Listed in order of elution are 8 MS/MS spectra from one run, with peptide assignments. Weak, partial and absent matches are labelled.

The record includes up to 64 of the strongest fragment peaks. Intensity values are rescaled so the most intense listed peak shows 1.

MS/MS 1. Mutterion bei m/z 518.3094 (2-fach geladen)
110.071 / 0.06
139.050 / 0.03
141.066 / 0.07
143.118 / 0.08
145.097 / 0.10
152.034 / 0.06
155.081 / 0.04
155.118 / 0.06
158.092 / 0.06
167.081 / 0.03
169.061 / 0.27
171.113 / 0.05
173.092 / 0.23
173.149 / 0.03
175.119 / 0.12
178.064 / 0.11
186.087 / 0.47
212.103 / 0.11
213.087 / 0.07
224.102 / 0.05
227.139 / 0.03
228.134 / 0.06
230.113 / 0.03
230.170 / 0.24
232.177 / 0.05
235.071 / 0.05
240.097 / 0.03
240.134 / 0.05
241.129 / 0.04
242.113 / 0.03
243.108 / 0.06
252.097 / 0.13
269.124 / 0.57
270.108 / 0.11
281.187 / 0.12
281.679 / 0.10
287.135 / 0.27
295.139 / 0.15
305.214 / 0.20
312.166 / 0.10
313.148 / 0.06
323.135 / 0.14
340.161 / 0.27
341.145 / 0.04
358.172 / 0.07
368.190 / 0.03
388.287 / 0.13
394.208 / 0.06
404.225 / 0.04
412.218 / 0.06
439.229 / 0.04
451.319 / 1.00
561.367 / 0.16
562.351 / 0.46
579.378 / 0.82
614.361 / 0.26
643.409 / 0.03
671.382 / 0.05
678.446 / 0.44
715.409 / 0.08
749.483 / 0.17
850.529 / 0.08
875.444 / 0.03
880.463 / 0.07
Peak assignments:
ion	m/z
y1	451.32
y2	579.38
y3	678.45
y4	749.48
y5	850.53
b2	186.09
b3	287.14
b4	358.17
y2-H2O	561.37
y2-NH3	562.35
b2-NH3	169.06
b3-H2O	269.12
b3-NH3	270.11
b4-H2O	340.16
b4-NH3	341.15
b5-H2O	439.23
a2	158.09
int. AV-CO	143.12
int. TA-CO	145.10
int. TA-H2O	155.08
int. AV	171.11
int. TA	173.09
int. QT-H2O	212.10
int. VQ	228.13
int. QT	230.11
intact tag	305.21
First choice: GQTAVQK[+304.2071] - 0.99

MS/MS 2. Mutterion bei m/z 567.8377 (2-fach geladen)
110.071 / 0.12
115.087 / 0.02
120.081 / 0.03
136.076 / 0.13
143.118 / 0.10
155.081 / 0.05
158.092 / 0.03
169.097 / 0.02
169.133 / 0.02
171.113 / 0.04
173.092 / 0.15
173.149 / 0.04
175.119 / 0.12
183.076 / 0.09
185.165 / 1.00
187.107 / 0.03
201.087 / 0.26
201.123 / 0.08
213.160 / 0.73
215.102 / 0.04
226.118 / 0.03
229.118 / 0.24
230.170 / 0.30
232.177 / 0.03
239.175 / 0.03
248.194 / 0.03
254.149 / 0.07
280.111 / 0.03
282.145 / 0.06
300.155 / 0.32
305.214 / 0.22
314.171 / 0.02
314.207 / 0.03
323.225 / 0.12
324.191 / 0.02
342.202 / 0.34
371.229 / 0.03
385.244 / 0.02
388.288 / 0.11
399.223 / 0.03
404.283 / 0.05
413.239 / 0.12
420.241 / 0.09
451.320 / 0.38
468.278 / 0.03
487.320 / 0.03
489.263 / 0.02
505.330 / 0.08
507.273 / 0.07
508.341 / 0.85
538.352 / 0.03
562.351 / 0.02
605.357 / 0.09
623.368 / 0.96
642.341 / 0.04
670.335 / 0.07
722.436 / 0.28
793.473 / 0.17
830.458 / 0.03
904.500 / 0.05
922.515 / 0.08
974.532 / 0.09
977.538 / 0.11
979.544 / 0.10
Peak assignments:
ion	m/z
y1	451.32
y2	508.34
y3	623.37
y4	722.44
y5	793.47
y6	922.52
b2	213.16
b3	342.20
b4	413.24
y3-H2O	605.36
y6-H2O	904.50
b3-H2O	324.19
a2	185.17
a3	314.21
a4	385.24
int. AV-CO	143.12
int. AV	171.11
int. EA-CO	173.09
int. EA-H2O	183.08
int. VD-CO	187.11
int. EA	201.09
int. VE-CO	201.12
int. VD	215.10
int. VE	229.12
int. VEA-H2O	282.15
int. VEA	300.16
int. VEAV	399.22
intact tag	305.21
First choice: LVEAVDGK[+304.2071] - 0.75; else IVEAVDGK[+304.2071] - 0.25
The I/L forms fit the peaks equally well.

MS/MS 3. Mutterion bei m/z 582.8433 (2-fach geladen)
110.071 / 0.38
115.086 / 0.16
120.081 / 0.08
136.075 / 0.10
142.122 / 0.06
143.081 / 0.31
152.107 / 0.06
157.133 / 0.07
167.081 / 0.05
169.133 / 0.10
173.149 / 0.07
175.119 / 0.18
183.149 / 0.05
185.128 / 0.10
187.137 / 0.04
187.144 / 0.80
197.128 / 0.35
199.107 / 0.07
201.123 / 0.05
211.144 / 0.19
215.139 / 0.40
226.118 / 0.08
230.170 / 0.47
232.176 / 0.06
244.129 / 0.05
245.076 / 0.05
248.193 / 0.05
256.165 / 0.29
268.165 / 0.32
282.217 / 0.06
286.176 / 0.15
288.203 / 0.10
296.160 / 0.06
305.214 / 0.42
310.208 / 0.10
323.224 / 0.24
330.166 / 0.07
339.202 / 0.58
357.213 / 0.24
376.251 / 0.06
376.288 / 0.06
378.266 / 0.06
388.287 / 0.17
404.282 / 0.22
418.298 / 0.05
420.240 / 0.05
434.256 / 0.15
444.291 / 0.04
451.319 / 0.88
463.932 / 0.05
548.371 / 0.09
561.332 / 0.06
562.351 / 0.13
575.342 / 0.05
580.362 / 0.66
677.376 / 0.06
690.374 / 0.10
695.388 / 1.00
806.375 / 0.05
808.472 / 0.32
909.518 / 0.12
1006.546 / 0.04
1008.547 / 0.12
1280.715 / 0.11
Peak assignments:
ion	m/z
y1	451.32
y2	580.36
y3	695.39
y4	808.47
y5	909.52
b2	143.08
b3	256.17
b4	357.21
y2-H2O	562.35
y3-H2O	677.38
b4-H2O	339.20
a2	115.09
int. AL-CO	157.13
int. AL	185.13
int. LT-CO	187.14
int. LT-H2O	197.13
int. LT	215.14
int. DE	245.08
int. ALT-H2O	268.17
int. ALT	286.18
int. TID	330.17
intact tag	305.21
First choice: AALTIDEK[+304.2071] - 0.99

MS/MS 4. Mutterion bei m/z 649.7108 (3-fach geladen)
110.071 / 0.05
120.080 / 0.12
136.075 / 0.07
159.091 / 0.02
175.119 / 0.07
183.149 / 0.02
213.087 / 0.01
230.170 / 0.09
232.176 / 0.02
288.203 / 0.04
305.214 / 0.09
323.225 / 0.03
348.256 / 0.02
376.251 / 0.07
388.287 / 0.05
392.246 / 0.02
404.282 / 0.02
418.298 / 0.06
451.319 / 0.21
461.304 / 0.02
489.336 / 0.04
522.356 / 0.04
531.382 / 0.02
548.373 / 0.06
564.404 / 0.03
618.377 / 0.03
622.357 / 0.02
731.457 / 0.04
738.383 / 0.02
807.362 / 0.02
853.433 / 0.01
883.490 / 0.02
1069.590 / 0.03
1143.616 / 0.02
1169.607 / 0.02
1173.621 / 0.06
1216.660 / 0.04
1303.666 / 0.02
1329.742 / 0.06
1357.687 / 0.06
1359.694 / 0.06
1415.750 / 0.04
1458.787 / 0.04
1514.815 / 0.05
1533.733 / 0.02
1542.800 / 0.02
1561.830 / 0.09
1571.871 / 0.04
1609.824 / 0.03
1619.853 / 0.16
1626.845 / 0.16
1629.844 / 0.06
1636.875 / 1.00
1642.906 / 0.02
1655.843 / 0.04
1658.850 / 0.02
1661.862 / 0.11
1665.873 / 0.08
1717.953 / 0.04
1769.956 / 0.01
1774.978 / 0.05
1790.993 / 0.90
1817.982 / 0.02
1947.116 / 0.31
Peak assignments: nothing assigned
First choice: no peptide assigned

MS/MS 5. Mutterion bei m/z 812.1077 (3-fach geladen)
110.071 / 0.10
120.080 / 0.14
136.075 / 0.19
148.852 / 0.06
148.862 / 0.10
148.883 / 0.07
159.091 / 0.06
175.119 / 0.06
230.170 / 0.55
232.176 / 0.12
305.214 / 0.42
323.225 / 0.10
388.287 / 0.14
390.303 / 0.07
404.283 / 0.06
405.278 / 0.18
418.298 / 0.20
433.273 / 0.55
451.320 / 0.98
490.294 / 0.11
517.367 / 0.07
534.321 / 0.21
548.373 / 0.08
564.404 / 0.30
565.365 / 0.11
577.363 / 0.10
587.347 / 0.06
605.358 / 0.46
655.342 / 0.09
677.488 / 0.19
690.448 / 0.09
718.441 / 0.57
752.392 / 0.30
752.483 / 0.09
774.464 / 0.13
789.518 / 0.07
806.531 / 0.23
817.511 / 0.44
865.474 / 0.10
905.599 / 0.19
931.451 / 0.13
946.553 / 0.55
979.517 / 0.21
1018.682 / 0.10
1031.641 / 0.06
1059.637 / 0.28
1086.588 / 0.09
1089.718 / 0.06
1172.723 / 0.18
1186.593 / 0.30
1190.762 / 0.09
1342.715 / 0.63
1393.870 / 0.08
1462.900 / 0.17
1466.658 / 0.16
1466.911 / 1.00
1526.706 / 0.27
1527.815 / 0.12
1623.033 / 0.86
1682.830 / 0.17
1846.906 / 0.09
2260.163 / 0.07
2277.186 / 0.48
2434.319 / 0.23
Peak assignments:
ion	m/z
y1	451.32
y2	564.40
y4	752.48
y10	1342.72
b1	433.27
b2	490.29
b4	752.39
b5	865.47
b6	979.52
b13	1682.83
a1	405.28
precursor	2434.32
imm(F)	120.08
intact tag	305.21
First choice: [+304.2071]-QGFDLNIPGGEIDTSLK[+304.2071] + a sodium ion in place of a proton (+21.982 Da) (site open) - 0.90

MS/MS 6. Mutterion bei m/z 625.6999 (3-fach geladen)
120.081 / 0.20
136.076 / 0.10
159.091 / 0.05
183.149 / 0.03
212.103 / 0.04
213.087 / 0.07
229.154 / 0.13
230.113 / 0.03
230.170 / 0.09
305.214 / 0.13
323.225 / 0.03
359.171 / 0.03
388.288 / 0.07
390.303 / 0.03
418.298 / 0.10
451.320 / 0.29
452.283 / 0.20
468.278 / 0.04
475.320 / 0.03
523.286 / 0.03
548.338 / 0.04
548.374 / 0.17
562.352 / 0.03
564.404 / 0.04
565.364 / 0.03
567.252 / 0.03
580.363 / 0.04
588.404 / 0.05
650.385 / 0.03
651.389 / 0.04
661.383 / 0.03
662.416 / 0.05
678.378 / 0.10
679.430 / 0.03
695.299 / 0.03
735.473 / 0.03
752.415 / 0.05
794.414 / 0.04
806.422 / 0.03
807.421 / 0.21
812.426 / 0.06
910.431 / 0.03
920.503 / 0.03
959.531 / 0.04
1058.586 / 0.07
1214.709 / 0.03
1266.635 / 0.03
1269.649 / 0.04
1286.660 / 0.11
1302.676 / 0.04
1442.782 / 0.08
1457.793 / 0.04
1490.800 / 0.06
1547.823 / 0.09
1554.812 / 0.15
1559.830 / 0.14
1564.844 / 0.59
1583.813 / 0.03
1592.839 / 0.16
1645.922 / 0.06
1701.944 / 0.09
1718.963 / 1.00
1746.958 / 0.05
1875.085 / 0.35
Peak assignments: nothing assigned
First choice: no reliable match

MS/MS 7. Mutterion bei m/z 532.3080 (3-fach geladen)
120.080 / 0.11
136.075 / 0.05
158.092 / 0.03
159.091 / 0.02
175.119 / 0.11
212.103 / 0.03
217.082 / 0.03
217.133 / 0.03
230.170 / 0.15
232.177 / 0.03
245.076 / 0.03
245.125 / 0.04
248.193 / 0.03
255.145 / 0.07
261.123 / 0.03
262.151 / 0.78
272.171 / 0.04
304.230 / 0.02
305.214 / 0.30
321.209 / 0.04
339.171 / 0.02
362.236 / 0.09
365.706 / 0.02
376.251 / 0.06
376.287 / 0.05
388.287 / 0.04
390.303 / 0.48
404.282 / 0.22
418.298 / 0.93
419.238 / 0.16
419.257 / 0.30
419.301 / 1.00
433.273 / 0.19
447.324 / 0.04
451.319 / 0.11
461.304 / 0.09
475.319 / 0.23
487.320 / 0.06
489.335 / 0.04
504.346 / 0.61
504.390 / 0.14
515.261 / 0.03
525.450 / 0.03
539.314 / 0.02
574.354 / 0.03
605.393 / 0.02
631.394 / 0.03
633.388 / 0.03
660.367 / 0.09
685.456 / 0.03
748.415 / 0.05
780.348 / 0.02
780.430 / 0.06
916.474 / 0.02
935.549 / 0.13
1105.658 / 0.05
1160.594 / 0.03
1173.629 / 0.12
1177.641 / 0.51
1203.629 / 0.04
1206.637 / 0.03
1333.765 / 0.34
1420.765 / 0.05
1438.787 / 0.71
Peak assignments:
ion	m/z
y1	175.12
y2	262.15
y6	660.37
b1	418.30
b2	475.32
b4	685.46
b6	935.55
b10	1333.77
y1-NH3	158.09
y2-NH3	245.13
y7-NH3	780.35
y11-NH3	1160.59
a1	390.30
a2	447.32
intact tag	305.21
First choice: [+304.2071]-LGPLLDVLADSR with a sodium ion in place of a proton (+21.982 Da); the site is not settled - 0.90

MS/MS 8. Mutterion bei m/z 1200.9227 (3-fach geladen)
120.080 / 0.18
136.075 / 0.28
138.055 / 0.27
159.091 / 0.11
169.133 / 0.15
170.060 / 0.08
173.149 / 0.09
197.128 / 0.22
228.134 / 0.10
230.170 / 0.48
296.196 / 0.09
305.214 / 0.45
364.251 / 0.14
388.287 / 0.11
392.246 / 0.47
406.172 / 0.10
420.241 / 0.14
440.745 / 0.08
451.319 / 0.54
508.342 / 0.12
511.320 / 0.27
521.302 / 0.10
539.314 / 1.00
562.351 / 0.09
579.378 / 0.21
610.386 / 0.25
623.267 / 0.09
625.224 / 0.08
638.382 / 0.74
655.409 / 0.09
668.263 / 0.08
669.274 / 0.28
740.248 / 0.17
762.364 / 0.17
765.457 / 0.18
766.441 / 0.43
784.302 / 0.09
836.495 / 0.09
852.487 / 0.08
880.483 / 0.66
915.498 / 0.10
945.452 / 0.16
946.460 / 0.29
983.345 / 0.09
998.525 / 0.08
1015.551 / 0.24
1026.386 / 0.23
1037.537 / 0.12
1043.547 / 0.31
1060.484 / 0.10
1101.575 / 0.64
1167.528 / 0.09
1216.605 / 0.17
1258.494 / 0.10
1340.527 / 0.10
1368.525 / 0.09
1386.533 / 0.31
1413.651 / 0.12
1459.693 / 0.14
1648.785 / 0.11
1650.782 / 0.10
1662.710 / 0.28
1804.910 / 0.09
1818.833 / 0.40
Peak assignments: nothing assigned
First choice: none found

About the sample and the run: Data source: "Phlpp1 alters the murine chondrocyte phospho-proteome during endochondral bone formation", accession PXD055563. Sample: Mus musculus. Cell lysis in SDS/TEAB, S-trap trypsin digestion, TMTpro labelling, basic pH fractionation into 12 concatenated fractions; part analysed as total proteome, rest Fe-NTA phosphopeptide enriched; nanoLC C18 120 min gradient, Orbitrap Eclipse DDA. Conditions of this sample: material: chondrocytes; extract: total protein (unenriched); fraction: 04. enzyme=trypsin.